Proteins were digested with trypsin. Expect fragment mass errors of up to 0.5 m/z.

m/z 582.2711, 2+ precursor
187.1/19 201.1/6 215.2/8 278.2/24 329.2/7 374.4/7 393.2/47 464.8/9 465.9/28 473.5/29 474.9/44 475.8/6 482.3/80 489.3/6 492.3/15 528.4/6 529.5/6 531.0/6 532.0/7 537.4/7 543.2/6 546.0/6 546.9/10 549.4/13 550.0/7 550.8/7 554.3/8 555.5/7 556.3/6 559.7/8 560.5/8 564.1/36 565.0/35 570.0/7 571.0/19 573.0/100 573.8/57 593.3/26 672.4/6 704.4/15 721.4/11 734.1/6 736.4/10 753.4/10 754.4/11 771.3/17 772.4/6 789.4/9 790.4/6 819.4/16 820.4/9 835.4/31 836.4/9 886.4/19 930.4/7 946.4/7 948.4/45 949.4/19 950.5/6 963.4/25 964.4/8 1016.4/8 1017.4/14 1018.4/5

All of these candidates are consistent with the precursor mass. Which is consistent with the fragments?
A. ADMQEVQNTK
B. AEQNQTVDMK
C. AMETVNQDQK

Option B: AEQNQTVDMK.

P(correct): 99%
Marked peaks:
prec-H2O++	573.0
y8++	482.3
y3	393.2
y7	835.4
y5	593.3
y8	963.4
y2	278.2
b8	886.4
b7	771.3
y4	492.3
b9	1017.4
b7-NH3	754.4
y6	721.4
b7-H2O	753.4
y9++	546.9
y7 isotope	836.4
y8 isotope	964.4
b5-NH3	554.3
b3	329.2
y8-NH3	946.4
b7 isotope	772.4
b2	201.1
b6	672.4
b9 isotope	1018.4